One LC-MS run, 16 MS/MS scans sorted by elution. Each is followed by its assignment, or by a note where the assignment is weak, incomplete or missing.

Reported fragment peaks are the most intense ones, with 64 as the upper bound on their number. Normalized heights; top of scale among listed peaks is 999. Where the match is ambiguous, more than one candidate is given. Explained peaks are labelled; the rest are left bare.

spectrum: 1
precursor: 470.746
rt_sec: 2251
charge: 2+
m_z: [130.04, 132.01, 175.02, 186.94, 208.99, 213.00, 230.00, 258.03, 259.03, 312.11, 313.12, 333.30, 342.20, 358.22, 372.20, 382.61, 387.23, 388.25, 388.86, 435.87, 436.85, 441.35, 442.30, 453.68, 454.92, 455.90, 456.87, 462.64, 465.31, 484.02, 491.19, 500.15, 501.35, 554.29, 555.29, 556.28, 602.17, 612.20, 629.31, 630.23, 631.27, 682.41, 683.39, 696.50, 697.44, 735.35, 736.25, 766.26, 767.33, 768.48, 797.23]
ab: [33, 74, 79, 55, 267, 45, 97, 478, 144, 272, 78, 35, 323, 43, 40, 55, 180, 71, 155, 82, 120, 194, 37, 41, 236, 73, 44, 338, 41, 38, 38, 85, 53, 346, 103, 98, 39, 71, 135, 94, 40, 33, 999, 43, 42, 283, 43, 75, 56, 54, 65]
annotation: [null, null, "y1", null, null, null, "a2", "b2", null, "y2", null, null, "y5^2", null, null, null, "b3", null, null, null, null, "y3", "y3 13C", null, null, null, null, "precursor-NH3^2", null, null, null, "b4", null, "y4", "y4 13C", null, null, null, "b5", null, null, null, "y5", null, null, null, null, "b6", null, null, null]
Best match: AWEIEHR 0.85 / something unlisted 0.15
Chemical formula: C42H61N13O12; Calculated mass: 939.4563 Da; Explained intensity: 57%

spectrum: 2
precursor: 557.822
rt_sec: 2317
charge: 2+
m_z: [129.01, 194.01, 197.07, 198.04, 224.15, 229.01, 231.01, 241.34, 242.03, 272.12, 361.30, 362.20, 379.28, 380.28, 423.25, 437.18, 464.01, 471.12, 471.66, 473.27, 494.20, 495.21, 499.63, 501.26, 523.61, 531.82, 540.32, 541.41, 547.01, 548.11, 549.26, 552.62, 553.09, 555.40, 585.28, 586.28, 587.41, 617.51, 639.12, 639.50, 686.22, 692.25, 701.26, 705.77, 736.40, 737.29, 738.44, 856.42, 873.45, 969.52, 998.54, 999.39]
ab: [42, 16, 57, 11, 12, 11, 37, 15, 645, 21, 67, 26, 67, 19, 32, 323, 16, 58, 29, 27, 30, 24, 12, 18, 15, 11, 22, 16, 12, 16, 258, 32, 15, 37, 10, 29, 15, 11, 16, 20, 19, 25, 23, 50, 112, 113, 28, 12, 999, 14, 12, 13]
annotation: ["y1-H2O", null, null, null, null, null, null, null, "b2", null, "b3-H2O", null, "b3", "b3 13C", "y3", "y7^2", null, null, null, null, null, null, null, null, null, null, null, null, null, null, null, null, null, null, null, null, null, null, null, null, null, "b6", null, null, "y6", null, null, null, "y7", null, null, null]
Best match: IKHPSEIYK 0.90
Chemical formula: C52H83N13O14; Calculated mass: 1113.6182 Da; Explained intensity: 65%

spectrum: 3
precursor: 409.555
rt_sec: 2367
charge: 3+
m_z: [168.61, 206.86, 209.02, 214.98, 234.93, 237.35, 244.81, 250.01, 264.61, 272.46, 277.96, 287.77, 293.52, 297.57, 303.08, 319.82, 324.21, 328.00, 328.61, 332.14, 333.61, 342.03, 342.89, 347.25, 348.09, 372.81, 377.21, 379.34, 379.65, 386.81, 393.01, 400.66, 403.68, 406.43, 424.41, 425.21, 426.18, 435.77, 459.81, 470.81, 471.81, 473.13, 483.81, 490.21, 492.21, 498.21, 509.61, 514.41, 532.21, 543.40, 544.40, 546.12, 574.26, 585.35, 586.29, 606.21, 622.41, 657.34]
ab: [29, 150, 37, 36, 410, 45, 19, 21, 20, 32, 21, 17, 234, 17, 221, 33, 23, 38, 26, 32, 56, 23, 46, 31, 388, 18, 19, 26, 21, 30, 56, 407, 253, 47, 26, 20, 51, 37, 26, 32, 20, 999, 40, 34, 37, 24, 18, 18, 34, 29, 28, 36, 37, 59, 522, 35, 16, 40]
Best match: no confident match

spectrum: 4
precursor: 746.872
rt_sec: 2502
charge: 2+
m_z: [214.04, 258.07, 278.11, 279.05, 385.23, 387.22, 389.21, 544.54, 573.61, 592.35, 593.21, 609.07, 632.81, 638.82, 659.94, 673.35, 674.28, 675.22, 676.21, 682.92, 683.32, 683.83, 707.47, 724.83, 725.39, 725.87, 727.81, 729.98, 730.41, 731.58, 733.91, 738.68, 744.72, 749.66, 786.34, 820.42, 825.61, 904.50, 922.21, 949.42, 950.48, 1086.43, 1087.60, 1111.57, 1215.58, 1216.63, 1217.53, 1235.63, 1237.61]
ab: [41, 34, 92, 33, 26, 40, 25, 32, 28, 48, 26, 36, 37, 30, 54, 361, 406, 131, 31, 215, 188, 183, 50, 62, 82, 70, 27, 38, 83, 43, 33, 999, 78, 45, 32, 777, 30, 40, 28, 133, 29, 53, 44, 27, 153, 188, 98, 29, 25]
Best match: none found

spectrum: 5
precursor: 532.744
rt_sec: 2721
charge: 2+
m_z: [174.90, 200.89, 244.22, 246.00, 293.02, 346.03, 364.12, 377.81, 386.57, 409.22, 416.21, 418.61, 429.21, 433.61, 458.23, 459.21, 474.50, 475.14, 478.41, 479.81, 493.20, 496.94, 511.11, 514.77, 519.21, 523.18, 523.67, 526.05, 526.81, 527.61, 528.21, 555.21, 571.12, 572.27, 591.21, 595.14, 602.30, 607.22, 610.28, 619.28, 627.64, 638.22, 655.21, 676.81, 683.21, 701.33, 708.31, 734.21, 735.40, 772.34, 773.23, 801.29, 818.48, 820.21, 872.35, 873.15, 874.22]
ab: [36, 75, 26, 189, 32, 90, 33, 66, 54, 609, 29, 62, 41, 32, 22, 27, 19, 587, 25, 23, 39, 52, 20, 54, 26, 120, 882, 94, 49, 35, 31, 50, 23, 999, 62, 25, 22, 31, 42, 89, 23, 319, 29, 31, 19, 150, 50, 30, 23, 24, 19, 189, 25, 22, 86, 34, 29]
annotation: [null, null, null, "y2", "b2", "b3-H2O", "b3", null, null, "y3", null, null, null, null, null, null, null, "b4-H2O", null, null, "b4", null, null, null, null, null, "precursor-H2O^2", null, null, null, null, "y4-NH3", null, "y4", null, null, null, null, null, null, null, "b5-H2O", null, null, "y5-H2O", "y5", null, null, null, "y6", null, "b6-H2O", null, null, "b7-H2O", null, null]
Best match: EYAEYYAR 0.95
Chemical formula: C49H65N11O16; Calculated mass: 1063.4611 Da; Explained intensity: 73%

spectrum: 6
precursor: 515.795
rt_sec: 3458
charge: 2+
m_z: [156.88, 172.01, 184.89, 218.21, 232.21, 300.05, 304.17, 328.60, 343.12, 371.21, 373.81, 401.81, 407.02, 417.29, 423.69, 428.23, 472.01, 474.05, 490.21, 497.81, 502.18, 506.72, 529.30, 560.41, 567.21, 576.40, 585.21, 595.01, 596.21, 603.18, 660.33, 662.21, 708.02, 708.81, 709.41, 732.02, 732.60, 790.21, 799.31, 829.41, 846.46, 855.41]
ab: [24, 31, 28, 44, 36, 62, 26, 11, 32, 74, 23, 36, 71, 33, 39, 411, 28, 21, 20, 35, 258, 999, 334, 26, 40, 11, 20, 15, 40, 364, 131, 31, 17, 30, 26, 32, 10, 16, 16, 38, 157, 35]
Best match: no confident match

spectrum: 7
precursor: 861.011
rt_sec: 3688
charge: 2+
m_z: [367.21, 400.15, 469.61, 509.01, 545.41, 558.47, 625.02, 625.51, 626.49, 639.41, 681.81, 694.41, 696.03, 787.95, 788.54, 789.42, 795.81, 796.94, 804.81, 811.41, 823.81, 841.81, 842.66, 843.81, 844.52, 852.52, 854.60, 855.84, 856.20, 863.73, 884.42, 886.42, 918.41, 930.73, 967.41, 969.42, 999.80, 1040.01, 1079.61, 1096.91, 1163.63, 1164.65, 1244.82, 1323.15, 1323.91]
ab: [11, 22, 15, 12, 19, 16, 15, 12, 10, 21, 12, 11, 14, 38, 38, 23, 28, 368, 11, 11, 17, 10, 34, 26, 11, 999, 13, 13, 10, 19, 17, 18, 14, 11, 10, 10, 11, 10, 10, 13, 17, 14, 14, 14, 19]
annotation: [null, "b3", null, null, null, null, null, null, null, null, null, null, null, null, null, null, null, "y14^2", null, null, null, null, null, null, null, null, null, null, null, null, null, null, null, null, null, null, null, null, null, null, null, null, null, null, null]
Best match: ERNPKPIQAEALVQK 0.65 / something unlisted 0.35

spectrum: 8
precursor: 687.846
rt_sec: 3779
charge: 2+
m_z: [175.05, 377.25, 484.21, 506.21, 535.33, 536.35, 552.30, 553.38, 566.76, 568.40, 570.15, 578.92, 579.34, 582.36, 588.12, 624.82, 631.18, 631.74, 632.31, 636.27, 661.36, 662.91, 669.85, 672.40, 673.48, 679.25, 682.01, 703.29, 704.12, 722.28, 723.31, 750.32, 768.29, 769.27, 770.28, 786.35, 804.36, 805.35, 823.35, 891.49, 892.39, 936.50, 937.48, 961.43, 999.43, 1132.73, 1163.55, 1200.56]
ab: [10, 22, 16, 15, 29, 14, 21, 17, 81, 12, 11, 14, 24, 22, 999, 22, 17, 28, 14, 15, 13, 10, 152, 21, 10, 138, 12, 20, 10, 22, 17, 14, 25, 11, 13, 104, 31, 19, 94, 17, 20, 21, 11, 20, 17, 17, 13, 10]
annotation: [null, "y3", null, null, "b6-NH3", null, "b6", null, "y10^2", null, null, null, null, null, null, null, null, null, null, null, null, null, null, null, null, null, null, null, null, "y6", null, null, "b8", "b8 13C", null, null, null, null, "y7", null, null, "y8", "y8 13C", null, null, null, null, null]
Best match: AGNPVITDTEMAR 0.99
Chemical formula: C56H95N17O21S; Calculated mass: 1373.6609 Da; Explained intensity: 15%

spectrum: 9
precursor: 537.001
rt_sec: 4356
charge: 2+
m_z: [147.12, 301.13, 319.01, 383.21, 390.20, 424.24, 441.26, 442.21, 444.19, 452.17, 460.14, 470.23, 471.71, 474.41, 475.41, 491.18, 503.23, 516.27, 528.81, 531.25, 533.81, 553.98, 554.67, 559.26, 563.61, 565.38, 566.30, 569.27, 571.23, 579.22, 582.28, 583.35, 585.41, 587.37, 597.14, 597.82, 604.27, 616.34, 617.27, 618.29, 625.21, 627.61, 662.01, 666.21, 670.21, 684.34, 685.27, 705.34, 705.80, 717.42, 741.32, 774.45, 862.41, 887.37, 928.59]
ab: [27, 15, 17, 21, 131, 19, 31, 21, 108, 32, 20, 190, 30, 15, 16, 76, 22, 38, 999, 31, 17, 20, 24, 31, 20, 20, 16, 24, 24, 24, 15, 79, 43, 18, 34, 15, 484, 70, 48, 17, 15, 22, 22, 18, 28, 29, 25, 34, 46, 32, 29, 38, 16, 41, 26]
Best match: unknown

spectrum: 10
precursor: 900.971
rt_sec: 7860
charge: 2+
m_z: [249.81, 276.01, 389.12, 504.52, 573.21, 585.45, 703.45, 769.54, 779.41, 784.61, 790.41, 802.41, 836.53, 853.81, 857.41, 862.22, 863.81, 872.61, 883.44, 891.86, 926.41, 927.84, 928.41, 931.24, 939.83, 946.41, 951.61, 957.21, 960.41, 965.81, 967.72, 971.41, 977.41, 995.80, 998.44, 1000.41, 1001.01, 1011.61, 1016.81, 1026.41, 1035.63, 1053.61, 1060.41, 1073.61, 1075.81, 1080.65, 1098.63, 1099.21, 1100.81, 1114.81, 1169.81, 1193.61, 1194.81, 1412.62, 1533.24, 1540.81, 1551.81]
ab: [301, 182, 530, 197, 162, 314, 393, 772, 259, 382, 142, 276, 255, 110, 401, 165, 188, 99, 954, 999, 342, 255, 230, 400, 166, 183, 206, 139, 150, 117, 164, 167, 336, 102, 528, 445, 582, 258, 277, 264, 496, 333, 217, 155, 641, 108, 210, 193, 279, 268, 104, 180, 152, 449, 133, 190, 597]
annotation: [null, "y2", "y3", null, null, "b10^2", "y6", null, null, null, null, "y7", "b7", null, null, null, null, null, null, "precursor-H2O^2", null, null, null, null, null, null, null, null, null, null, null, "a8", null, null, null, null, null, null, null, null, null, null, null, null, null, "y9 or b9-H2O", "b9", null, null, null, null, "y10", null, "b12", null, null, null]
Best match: LHELDLDYVAQDLEK 0.90
Chemical formula: C80H125N19O28; Calculated mass: 1799.8941 Da; Explained intensity: 24%

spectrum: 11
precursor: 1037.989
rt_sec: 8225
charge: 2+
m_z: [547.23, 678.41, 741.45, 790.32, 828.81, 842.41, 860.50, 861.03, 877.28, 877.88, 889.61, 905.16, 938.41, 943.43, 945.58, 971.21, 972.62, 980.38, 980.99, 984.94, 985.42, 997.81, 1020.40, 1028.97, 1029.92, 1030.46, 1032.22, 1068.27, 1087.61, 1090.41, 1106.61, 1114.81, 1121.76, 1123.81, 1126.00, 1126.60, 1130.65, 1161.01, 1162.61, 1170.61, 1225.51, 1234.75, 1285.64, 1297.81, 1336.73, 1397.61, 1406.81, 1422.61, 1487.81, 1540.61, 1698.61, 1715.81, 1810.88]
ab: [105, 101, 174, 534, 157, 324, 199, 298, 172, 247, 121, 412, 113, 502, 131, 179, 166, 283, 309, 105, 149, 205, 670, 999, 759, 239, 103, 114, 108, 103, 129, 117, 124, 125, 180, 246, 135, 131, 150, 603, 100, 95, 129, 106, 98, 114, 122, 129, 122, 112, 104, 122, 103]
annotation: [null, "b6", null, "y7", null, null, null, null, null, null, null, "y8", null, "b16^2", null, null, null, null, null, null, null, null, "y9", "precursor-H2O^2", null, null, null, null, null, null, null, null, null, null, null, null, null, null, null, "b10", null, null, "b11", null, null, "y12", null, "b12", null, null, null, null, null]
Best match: HKLGLETLYDDHMAEMGD 0.90
Chemical formula: C88H135N23O31S2; Calculated mass: 2073.9136 Da; Explained intensity: 37%

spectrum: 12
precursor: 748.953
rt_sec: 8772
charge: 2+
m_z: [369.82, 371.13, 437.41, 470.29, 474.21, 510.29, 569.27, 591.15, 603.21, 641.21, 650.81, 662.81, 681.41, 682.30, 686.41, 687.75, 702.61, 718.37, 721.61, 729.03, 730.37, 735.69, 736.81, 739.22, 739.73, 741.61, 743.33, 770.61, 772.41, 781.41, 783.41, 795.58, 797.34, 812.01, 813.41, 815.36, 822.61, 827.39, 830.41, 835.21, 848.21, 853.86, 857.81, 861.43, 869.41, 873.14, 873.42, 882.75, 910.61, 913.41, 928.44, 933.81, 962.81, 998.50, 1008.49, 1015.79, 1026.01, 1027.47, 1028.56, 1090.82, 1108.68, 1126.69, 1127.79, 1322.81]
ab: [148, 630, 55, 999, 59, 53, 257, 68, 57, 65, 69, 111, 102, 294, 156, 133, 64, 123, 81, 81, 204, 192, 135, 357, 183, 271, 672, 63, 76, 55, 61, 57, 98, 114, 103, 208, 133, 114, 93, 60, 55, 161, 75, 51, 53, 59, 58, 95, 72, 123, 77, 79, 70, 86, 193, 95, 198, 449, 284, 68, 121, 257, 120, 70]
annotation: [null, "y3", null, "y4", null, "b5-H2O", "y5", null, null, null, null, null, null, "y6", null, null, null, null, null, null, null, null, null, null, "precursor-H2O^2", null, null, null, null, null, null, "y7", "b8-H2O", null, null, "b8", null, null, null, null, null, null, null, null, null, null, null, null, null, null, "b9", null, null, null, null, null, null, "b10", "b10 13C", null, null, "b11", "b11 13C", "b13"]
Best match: IDEGISSILVVPVR 0.95
Chemical formula: C67H117N17O21; Calculated mass: 1495.8610 Da; Explained intensity: 41%

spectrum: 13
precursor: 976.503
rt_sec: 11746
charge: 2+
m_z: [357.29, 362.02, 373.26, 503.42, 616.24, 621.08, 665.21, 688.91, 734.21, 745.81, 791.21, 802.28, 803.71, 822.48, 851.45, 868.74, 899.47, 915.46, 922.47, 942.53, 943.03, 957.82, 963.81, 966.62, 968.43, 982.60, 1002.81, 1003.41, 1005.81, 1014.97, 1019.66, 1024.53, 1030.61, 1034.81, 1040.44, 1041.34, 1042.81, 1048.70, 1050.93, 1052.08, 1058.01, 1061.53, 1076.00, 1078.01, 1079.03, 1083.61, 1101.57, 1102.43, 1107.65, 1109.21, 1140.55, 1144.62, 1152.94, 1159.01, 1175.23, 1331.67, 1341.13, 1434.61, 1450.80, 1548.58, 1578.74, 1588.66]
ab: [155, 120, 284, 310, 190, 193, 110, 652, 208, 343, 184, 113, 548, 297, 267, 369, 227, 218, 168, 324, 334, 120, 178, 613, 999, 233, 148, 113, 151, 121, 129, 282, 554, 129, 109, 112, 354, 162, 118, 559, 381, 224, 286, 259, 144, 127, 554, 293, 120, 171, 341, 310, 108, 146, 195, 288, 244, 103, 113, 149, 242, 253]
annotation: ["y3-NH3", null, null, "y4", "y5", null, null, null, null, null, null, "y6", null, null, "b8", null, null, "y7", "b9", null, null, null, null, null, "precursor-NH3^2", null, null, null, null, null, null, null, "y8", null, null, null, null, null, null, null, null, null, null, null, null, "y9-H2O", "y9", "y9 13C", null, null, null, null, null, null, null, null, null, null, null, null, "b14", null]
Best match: GMAEYDALADLWIENLK 0.90
Chemical formula: C88H134N20O28S; Calculated mass: 1950.9397 Da; Explained intensity: 26%

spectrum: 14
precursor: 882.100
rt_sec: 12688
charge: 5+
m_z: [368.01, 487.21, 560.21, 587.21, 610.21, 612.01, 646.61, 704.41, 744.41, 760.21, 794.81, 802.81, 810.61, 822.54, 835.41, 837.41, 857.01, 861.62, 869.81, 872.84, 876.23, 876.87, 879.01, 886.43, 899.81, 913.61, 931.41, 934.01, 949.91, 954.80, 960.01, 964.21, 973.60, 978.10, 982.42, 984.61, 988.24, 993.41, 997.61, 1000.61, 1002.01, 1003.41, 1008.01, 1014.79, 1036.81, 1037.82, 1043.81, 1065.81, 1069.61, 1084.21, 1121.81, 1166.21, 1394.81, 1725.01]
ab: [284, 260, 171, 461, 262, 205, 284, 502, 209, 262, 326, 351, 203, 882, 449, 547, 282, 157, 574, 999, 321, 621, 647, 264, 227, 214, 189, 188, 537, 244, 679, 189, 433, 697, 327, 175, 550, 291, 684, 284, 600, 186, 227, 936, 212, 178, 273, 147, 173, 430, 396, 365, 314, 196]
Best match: no peptide assigned

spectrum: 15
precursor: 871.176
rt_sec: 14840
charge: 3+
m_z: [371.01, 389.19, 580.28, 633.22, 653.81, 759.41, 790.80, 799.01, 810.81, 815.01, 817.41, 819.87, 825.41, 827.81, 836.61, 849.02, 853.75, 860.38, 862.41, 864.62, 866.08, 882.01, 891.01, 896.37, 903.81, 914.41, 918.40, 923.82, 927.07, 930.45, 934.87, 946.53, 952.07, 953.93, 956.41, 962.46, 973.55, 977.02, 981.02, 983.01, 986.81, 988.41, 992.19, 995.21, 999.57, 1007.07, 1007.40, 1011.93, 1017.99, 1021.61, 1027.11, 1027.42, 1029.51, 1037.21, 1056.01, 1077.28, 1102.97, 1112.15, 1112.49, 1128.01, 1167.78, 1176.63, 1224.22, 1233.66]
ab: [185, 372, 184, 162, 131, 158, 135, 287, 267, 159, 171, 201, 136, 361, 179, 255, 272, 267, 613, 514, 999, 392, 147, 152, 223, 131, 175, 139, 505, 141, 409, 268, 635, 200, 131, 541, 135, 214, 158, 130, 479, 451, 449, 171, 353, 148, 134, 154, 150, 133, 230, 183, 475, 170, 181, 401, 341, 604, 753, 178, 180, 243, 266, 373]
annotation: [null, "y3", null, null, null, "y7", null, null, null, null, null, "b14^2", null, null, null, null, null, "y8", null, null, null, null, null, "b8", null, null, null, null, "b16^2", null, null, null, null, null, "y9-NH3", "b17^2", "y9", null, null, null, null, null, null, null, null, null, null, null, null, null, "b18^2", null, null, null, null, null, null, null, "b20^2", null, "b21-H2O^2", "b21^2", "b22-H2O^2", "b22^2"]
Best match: LILGTEIREEILEEITAEVAEIK 0.90
Chemical formula: C116H199N27O40; Calculated mass: 2610.4368 Da; Explained intensity: 25%

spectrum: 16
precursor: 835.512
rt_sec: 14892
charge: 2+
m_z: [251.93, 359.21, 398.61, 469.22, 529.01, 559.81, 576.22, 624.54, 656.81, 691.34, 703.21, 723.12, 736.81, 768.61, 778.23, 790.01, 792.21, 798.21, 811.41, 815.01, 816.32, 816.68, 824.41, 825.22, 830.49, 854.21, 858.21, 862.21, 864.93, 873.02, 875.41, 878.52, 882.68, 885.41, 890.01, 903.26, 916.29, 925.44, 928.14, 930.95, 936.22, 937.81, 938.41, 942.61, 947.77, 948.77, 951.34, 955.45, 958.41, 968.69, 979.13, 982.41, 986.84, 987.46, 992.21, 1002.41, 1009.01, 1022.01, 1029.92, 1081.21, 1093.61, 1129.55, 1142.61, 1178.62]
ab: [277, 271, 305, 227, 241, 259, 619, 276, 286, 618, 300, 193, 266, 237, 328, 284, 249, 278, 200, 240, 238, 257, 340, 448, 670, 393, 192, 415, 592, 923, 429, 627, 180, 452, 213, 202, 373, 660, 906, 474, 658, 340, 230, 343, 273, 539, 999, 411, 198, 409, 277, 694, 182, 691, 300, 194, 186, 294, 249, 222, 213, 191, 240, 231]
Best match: none found

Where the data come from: organism=Desulfococcus multivorans DSM 2059. Proteogenomic study of how Desulfobacteraceae sulfate-reducing bacteria achieve nutritional versatility. Desulfococcus multivorans 1be1 was grown on many single substrates (17 conditions), and whole-cell soluble proteomes from three biological replicates per substrate were profiled by shotgun LC-MS/MS to find substrate-specific and constitutive proteins. Cell pellets lysed in urea/thiourea buffer, reduced (DTT), alkylated (iodoacetamide), trypsin in-solution digest; nanoLC trap-column with 25 cm C18, 240-min gradient; captive spray ESI, amaZon speed ETD ion trap, positive mode, top-20 MS/MS. The sample: strain: 1be1 (DSM 2059); material: cells; extract: whole-cell lysate, tryptic digest (soluble proteins, shotgun). Enzyme: trypsin. The experiment used Bruker Daltonics amaZon series as its mass spectrometer. Low-resolution MS/MS; allow 0.5 m/z on fragment masses.